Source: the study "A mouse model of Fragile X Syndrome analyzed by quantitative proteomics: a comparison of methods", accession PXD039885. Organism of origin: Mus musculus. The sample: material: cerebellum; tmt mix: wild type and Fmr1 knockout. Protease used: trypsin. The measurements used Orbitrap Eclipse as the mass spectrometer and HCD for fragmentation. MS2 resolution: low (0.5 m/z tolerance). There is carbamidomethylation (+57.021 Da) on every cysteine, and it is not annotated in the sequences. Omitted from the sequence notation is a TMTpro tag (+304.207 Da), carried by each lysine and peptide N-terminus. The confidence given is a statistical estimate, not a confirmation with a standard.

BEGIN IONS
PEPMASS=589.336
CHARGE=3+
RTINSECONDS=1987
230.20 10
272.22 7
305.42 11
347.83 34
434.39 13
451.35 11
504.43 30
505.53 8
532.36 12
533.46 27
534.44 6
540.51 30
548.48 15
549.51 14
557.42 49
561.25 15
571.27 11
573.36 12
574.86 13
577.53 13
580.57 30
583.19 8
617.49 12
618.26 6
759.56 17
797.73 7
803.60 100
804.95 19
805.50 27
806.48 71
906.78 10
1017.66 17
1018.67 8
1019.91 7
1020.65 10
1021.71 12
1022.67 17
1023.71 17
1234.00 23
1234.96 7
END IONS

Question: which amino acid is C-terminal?
Arginine, R.

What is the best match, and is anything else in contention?
#1 EVPETPDSKR - 99%

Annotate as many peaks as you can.
y3^2+ 347.83, b1 434.39, y6^2+ 504.43, b2 533.46, b2 isotope 534.44, b8^2+ 580.57, y8^2+ 617.49, b4 759.56, y5 906.78, y8 1234.00, y8 isotope 1234.96